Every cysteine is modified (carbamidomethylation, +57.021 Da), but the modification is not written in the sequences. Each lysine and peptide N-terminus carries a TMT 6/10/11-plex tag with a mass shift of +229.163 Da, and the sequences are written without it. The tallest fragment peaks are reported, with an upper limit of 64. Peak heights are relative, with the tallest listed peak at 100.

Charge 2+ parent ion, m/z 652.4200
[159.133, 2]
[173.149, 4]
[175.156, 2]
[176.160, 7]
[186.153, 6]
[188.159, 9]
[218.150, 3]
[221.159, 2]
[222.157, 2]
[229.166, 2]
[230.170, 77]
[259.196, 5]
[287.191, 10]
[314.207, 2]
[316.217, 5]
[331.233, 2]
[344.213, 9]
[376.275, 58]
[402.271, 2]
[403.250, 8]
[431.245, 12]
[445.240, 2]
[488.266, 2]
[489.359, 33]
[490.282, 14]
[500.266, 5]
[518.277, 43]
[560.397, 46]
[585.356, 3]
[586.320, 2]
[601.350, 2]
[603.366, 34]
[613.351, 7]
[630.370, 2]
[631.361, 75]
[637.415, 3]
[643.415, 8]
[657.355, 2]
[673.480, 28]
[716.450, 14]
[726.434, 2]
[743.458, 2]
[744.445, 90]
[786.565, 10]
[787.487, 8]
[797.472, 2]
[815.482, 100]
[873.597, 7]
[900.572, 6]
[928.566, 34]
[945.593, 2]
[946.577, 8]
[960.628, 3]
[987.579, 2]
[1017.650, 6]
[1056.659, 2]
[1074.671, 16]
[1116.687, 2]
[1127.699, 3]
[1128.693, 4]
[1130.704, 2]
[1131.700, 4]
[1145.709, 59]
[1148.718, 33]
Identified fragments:
y1 +K	376.28
y2 +I	489.36
y3 +A	560.40
y4 +L	673.48
y5 +L	786.57
y6 +S	873.60
y7 +S	960.63
y8 +G	1017.65
b1 +G	287.19
b2 +G	344.21
b3 +S	431.25
b4 +S	518.28
b5 +L	631.36
b6 +L	744.45
b7 +A	815.48
b8 +I	928.57
b4-18	500.27
b5-18	613.35
b6-18	726.43
b7-18	797.47
a1	259.20
a2	316.22
a3	403.25
a4	490.28
a5	603.37
a6	716.45
a7	787.49
a8	900.57
prec-18^2+	643.42
internal SLL	314.21
tag ion	230.17
Candidate: GGSSLLAIK
Chance of being right: 99%
Competing matches: none
Chemical formula: C53[13C]8H108N12[15N]2O16
Monoisotopic mass: 1302.8277 Da
Error: -1.7 ppm
Matched intensity: 80%
Bonds covered: 8 of 8
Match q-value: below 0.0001

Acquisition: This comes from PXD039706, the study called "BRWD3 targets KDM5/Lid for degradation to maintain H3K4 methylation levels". Taxonomy: Drosophila melanogaster. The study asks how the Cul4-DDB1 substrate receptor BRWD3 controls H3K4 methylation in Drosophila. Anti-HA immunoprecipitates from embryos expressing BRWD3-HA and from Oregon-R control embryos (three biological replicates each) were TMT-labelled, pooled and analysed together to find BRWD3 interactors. Recorded for this sample: material: embryos; time: 18-24 h after egg laying; extract: anti-HA immunoprecipitation; mixed conditions: BRWD3-HA IP and Oregon-R control IP, 3 replicates each. Protein digestion was performed with trypsin. Fragmentation was carried out by HCD, with Orbitrap Fusion as the instrument.